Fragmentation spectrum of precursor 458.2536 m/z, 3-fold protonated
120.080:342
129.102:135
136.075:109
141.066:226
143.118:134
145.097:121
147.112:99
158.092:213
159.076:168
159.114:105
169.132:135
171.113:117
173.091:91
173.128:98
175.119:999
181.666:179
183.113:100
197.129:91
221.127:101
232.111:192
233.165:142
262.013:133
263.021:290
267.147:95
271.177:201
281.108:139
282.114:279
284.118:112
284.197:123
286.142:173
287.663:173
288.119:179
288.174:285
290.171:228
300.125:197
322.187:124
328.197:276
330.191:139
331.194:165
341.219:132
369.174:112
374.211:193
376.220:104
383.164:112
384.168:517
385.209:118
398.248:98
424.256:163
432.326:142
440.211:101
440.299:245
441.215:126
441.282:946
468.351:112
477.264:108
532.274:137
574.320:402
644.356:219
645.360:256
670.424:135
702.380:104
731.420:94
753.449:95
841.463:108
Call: ADVVFPVAPTTQK (confident)
Modified residues: none; Theoretical neutral mass: 1371.7398 Da; Precursor error: -0.6 ppm; Bond coverage: 8 of 12; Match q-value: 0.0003; Protein: NADH-quinone oxidoreductase subunit G (nuoG, P9WIV9); Protein positions: 609-621; Taxon: Mycobacterium tuberculosis; Measured neutral mass: 1371.739 Da; Order not shown by the fragments: A1-V3, P6-V7, T11-Q12
Peak annotations: 120.080 -> imm. F; 129.102 -> y1-H2O; 147.112 -> y1; 159.076 -> a2; 286.142 -> b3; 287.663 -> y5²⁺; 376.220 -> y3; 385.209 -> b4; 477.264 -> y4; 532.274 -> b5; 574.320 -> y5; 645.360 -> y6; 841.463 -> y8

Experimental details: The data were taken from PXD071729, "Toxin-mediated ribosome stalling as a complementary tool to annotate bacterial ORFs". This sample is of Mycobacterium tuberculosis H37Rv origin. The enzyme used for digestion was trypsin. The mass spectrometer was Orbitrap Eclipse.